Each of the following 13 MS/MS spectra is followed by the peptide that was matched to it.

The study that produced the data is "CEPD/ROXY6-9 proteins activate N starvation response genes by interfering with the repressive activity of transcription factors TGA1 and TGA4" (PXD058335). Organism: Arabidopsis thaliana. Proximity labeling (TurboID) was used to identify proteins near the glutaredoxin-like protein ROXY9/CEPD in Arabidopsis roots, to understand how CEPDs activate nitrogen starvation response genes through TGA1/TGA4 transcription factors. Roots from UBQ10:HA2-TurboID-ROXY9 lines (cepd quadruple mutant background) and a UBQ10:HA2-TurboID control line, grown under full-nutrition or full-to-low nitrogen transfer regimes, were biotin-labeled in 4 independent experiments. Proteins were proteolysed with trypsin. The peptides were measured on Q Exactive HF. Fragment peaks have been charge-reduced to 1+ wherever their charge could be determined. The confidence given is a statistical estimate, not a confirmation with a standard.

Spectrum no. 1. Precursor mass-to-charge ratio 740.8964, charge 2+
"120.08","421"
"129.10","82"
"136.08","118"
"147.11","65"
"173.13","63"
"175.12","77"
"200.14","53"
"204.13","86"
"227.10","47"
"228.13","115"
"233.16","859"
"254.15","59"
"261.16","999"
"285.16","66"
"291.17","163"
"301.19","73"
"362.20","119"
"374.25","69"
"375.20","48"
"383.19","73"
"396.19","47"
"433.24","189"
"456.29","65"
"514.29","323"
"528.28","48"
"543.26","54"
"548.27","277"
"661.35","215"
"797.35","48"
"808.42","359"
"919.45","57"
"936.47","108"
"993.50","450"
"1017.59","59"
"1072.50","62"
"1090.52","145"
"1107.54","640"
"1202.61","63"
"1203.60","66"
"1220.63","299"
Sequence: LFINGQFIDAASGK (0.99)
Intensity explained: 84% | Bonds covered: 12 of 13
Annotated peaks: 261.16 = b2; 233.16 = a2; 1107.54 = y11; 993.50 = y10; 120.08 = imm F; 808.42 = y8; 1220.63 = y12; 548.27 = y6; 661.35 = y7; 433.24 = y5; 291.17 = y3; 1090.52 = y11-NH3; 362.20 = y4; 228.13 = IN internal; 936.47 = y9; 204.13 = y2; 129.10 = y1-H2O; 374.25 = b3; 285.16 = ING internal; 1203.60 = y12-NH3; 147.11 = y1; 1202.61 = y12-H2O; 919.45 = y9-NH3; 200.14 = IN-CO internal; 375.20 = FIN internal; 528.28 = b5-NH3

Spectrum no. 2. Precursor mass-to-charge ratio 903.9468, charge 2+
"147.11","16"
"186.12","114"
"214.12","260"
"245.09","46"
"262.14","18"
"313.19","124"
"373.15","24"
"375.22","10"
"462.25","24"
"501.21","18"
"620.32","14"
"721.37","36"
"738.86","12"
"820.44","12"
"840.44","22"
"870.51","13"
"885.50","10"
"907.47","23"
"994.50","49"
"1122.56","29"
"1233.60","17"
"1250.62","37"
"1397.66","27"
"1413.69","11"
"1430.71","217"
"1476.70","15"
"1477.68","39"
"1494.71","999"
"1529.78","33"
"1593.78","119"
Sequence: NVVPM[Oxidation]QQSSVTSASLDK (0.99)
Intensity explained: 98% | Bonds covered: 14 of 16
Annotated peaks: 1494.71 = y14; 214.12 = b2; 1430.71 = y14-CH4SO; 313.19 = b3; 1593.78 = y15; 186.12 = a2; 994.50 = y10; 245.09 = PM[Oxidation] internal; 1477.68 = y14-NH3; 1250.62 = y12; 721.37 = y7; 1529.78 = y15-CH4SO; 1122.56 = y11; 1397.66 = y13; 373.15 = PM[Oxidation]Q internal; 462.25 = y4; 907.47 = y9; 501.21 = PM[Oxidation]QQ internal; 262.14 = y2; 1233.60 = y12-NH3; 147.11 = y1; 1476.70 = y14-H2O; 620.32 = y6; 738.86 = y14-H2O++; 820.44 = y8; 375.22 = y3

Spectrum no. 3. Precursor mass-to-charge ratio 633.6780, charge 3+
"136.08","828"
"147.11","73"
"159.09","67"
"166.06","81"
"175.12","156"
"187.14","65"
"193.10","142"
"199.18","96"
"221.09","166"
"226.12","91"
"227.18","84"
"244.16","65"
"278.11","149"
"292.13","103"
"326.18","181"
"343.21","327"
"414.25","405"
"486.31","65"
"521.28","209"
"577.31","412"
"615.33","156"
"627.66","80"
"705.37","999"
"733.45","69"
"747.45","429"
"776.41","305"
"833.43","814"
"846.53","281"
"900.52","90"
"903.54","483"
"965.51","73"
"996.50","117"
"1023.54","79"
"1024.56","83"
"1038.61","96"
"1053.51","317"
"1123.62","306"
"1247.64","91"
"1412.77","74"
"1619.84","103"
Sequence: LNHGVLLVGYGAAGYAPAR (0.98)
Intensity explained: 83% | Bonds covered: 11 of 18
Annotated peaks: 705.37 = y7; 136.08 = imm Y; 833.43 = y9; 903.54 = b9; 747.45 = b7; 577.31 = y5; 414.25 = y4; 343.21 = y3; 1053.51 = y11; 1123.62 = b11; 776.41 = y8; 846.53 = b8; 521.28 = b5; 326.18 = y3-NH3; 221.09 = GY internal; 175.12 = y1; 278.11 = GYG internal; 193.10 = GY-CO internal; 996.50 = y10; 292.13 = YGA internal; 199.18 = LL-CO internal; 227.18 = LL internal

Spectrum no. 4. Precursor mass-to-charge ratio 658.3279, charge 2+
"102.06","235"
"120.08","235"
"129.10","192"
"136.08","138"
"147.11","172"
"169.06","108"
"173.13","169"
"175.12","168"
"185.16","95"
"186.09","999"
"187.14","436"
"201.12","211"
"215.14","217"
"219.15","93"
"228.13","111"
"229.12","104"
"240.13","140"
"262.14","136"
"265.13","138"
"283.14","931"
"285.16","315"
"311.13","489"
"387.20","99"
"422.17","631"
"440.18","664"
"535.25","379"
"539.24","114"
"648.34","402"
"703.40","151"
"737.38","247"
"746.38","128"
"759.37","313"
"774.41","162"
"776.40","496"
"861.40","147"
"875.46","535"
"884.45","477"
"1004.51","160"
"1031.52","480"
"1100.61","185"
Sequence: ANVFFTNFDIK (0.90)
Intensity explained: 28% | Bonds covered: 5 of 10
Annotated peaks: 186.09 = b2; 1031.52 = y8; 884.45 = y7; 285.16 = b3; 737.38 = y6; 120.08 = imm F; 129.10 = y1-H2O; 147.11 = y1; 169.06 = b2-NH3

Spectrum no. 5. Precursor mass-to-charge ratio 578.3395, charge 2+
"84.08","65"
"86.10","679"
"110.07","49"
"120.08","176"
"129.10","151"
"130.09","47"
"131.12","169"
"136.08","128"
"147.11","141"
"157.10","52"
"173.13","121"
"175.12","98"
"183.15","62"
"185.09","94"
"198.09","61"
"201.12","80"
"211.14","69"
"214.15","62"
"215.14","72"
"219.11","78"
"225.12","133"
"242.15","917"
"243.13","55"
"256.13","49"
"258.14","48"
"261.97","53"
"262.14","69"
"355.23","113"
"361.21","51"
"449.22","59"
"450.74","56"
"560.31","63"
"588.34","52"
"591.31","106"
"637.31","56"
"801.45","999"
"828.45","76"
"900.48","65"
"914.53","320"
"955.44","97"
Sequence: LQLPLSQTQK (0.90)
Intensity explained: 70% | Bonds covered: 4 of 9
Annotated peaks: 801.45 = y7; 242.15 = b2; 86.10 = imm L/I; 914.53 = y8; 129.10 = y1-H2O; 147.11 = y1; 225.12 = b2-NH3; 173.13 = LS-CO internal; 355.23 = b3; 591.31 = y5; 201.12 = LS internal; 211.14 = LP internal; 84.08 = imm K-NH3; 183.15 = LP-CO internal; 214.15 = a2; 258.14 = y2-NH3; 130.09 = y1-NH3

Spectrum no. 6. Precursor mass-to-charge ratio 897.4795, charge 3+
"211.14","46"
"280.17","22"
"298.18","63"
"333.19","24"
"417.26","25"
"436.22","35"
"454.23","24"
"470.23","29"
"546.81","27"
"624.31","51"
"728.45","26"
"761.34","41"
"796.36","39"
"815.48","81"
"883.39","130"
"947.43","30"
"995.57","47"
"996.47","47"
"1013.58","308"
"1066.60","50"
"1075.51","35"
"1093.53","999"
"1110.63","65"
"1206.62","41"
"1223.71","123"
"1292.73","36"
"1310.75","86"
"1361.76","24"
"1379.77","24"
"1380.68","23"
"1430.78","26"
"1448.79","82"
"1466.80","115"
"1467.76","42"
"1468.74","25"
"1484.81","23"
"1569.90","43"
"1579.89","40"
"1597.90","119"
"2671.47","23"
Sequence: FLRPTLSPTPISSSIPLSGDYQWK (0.99)
Intensity explained: 86% | Bonds covered: 14 of 23
Annotated peaks: 1093.53 = y9; 1013.58 = b9; 883.39 = y7; 1223.71 = b11; 1597.90 = b15; 1466.80 = b14-H2O; 1310.75 = b12; 815.48 = b7; 1110.63 = b10; 298.18 = LSP internal; 624.31 = y4; 996.47 = y8; 995.57 = b9-H2O; 211.14 = PI internal; 1569.90 = a15; 1206.62 = y10; 1579.89 = b15-H2O; 796.36 = y6; 1292.73 = b12-H2O; 470.23 = PLSGD internal; 546.81 = b10-H2O++; 728.45 = b6; 417.26 = b3; 333.19 = y2; 1379.77 = b13-H2O; 1484.81 = b14; 1380.68 = y12; 280.17 = LSP-H2O internal

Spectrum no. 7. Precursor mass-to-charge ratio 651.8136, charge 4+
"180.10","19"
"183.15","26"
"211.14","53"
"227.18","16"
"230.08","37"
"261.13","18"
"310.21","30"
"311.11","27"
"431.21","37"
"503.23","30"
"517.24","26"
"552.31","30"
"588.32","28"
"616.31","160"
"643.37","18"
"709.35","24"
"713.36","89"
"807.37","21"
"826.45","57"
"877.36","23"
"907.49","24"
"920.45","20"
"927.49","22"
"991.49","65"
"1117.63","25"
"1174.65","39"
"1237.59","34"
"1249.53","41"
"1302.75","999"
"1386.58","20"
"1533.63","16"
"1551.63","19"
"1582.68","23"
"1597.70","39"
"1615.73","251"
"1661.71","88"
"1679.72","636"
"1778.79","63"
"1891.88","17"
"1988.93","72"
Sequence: IM[Oxidation]GAAGVPLVPGYHGHEQDIDHM[Oxidation]K (0.90)
Intensity explained: 52% | Bonds covered: 8 of 23
Annotated peaks: 1679.72 = y14; 1615.73 = y14-CH4SO; 616.31 = b7; 713.36 = b8; 1661.71 = y14-H2O; 1988.93 = y17; 1778.79 = y15; 826.45 = b9; 211.14 = PL internal; 431.21 = y3; 310.21 = VPL internal; 552.31 = b7-CH4SO; 588.32 = a7; 183.15 = PL-CO internal; 517.24 = b6; 1582.68 = y13; 261.13 = b2; 1891.88 = y16

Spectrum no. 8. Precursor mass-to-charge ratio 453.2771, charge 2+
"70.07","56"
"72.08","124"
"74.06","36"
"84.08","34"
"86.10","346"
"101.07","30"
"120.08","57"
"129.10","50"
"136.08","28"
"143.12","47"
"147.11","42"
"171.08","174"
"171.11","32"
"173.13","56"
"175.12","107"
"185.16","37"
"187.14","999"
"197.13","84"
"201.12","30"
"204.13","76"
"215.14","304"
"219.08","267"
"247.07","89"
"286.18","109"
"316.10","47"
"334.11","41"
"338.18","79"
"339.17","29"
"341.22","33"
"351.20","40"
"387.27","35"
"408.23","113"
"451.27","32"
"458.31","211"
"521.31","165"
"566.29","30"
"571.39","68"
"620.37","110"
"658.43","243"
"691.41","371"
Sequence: TLAVLGFGK (0.99)
Intensity explained: 65% | Bonds covered: 7 of 8
Annotated peaks: 187.14 = a2; 691.41 = y7; 86.10 = imm L/I; 215.14 = b2; 521.31 = y5; 72.08 = imm V; 408.23 = y4; 620.37 = y6; 286.18 = b3; 197.13 = b2-H2O; 204.13 = y2; 120.08 = imm F; 129.10 = y1-H2O; 143.12 = AV-CO internal; 147.11 = y1; 351.20 = y3; 74.06 = a1; 84.08 = imm K-NH3; 341.22 = AVLG internal; 171.11 = AV internal

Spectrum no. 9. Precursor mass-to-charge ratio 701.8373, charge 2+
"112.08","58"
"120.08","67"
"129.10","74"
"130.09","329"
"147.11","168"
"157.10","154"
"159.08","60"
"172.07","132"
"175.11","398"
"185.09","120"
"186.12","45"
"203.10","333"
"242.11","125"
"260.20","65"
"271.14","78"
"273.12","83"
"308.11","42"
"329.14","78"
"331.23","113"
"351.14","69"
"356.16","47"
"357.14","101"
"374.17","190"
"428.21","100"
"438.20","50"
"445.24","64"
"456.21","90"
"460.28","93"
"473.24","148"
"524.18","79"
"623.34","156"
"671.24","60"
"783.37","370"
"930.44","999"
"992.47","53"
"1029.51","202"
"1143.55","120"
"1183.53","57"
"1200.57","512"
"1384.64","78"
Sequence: TTGNVFC[Carbamidomethyl]YEAIK (0.99)
Intensity explained: 87% | Bonds covered: 10 of 11
Annotated peaks: 930.44 = y7; 1200.57 = y10; 175.11 = a2; 783.37 = y6; 203.10 = b2; 130.09 = y1-NH3; 1029.51 = y8; 374.17 = b4; 147.11 = y1; 623.34 = y5; 473.24 = b5; 172.07 = GN internal; 242.11 = b3-H2O; 1143.55 = y9; 185.09 = b2-H2O; 331.23 = y3; 357.14 = b4-NH3; 460.28 = y4; 456.21 = b5-NH3; 273.12 = TGN internal; 524.18 = C[Carbamidomethyl]YEA internal; 271.14 = GNV internal; 129.10 = y1-H2O; 120.08 = imm F; 260.20 = y2; 445.24 = a5; 159.08 = TG internal; 356.16 = b4-H2O; 308.11 = FC[Carbamidomethyl] internal

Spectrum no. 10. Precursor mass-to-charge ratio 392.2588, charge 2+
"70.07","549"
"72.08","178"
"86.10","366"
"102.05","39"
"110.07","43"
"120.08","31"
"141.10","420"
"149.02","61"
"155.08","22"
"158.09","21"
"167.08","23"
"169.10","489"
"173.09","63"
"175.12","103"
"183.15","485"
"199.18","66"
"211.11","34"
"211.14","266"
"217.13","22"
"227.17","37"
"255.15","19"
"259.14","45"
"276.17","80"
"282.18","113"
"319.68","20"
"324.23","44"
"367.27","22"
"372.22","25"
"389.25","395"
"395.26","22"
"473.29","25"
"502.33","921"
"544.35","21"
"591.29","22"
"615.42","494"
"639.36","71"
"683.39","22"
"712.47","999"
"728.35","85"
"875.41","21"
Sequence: APIIITR (0.99)
Intensity explained: 88% | Bonds covered: 6 of 6
Annotated peaks: 712.47 = y6; 502.33 = y4; 70.07 = imm P; 615.42 = y5; 169.10 = b2; 183.15 = PI-CO internal; 141.10 = a2; 389.25 = y3; 86.10 = imm L/I; 211.14 = PI internal; 282.18 = b3; 175.12 = y1; 276.17 = y2; 199.18 = II-CO internal; 259.14 = y2-NH3; 324.23 = PII internal; 227.17 = II internal; 372.22 = y3-NH3; 395.26 = b4; 367.27 = a4; 158.09 = y1-NH3

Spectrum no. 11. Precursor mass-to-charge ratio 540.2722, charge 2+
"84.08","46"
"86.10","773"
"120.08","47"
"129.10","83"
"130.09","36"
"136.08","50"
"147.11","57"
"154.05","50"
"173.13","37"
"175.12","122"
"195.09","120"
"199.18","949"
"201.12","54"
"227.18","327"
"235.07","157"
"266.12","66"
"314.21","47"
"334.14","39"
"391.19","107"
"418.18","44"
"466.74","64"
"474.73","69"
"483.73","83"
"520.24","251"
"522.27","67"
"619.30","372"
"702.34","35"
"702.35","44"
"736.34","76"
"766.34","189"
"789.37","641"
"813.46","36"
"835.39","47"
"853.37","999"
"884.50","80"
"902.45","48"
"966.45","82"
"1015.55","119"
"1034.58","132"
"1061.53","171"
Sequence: LLSM[Oxidation]VESER (0.99)
Intensity explained: 79% | Bonds covered: 7 of 8 | Protein match: SH3 domain-containing protein 2 (SH3P2, Q8VWF1) | Taxon: Arabidopsis thaliana
Annotated peaks: 853.37 = y7; 199.18 = a2; 86.10 = imm L/I; 789.37 = y7-CH4SO; 619.30 = y5; 227.18 = b2; 520.24 = y4; 766.34 = y6; 235.07 = SM[Oxidation] internal; 175.12 = y1; 391.19 = y3; 483.73 = y8++; 966.45 = y8; 474.73 = y8-H2O++; 201.12 = LS internal; 314.21 = b3; 418.18 = y7-H2O++; 334.14 = SM[Oxidation]V internal; 173.13 = LS-CO internal; 702.34 = y6-CH4SO

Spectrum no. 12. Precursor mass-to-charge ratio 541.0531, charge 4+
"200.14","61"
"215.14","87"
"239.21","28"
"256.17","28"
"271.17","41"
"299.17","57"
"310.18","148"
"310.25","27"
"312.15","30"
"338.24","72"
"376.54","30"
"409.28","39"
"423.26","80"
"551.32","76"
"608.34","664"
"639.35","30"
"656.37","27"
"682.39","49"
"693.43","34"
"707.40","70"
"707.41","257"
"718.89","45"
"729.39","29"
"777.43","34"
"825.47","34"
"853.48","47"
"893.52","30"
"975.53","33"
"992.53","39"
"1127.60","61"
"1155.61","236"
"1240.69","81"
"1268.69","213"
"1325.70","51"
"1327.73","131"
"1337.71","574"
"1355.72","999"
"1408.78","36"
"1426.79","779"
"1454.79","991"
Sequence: VRAERPPWYLSVVGGALYK (0.99)
Intensity explained: 86% | Bonds covered: 10 of 18
Annotated peaks: 1355.72 = b11; 1454.79 = b12; 1426.79 = a12; 608.34 = y6; 1337.71 = b11-H2O; 707.41 = y7; 1155.61 = b9; 1268.69 = b10; 310.18 = y2; 1327.73 = a11; 1240.69 = a10; 423.26 = y3; 551.32 = y5; 299.17 = GGAL internal; 853.48 = y15++; 718.89 = b12-H2O++; 992.53 = b8; 777.43 = b13++; 256.17 = VVG internal

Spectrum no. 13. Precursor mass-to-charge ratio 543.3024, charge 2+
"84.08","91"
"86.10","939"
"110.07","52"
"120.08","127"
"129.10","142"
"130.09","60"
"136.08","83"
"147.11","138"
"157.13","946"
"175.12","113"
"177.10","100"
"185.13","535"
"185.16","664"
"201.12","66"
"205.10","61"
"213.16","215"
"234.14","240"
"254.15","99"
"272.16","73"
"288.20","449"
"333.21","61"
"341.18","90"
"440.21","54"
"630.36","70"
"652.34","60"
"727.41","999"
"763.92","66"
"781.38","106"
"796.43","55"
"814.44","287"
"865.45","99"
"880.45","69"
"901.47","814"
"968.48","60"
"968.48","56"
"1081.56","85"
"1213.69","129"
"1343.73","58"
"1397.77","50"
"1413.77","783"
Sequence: ALSSPNLDIR (0.99)
Intensity explained: 60% | Bonds covered: 6 of 9
Annotated peaks: 727.41 = y6; 157.13 = a2; 86.10 = imm L/I; 901.47 = y8; 185.13 = b2; 288.20 = y2; 814.44 = y7; 175.12 = y1; 254.15 = b3-H2O; 341.18 = b4-H2O; 272.16 = b3; 630.36 = y5; 201.12 = LS internal; 796.43 = y7-H2O; 440.21 = PNLD internal